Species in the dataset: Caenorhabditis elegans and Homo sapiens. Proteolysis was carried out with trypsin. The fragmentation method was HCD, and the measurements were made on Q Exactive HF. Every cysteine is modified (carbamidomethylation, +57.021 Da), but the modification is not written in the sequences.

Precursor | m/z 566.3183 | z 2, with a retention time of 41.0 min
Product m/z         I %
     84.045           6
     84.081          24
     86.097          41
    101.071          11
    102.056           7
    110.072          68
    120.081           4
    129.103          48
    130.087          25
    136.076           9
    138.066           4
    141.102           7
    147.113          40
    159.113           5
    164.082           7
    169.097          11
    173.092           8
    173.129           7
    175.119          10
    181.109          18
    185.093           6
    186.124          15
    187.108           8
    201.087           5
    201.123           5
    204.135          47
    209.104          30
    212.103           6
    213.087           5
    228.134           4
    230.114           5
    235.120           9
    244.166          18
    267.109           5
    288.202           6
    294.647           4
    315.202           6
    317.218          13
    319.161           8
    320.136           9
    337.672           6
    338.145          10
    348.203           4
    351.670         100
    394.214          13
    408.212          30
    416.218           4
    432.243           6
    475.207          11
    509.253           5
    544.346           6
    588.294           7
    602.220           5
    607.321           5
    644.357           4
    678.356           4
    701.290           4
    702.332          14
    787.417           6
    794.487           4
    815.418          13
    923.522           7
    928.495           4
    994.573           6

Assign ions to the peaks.
84.045 -> Imm-E-H2O, 84.081 -> Imm-K-NH3, 86.097 -> Imm-L/I, 102.056 -> Imm-E, 110.072 -> Imm-H, 129.103 -> y1-H2O, 130.087 -> y1-NH3, 147.113 -> y1, 173.092 -> int AE-CO, 181.109 -> a2, 186.124 -> y2-H2O, 187.108 -> y2-NH3, 201.087 -> int AE, 204.135 -> y2, 209.104 -> b2, 228.134 -> int IN, 267.109 -> int EH, 294.647 -> b5^2+, 317.218 -> y3, 320.136 -> b3-H2O, 338.145 -> b3, 351.670 -> b6^2+, 408.212 -> b7^2+, 475.207 -> b4, 544.346 -> y5, 588.294 -> b5, 702.332 -> b6, 787.417 -> a7, 794.487 -> y7, 815.418 -> b7, 923.522 -> y8, 928.495 -> b8, 994.573 -> y9

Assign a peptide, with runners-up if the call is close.
* HAEHINLLGK	confident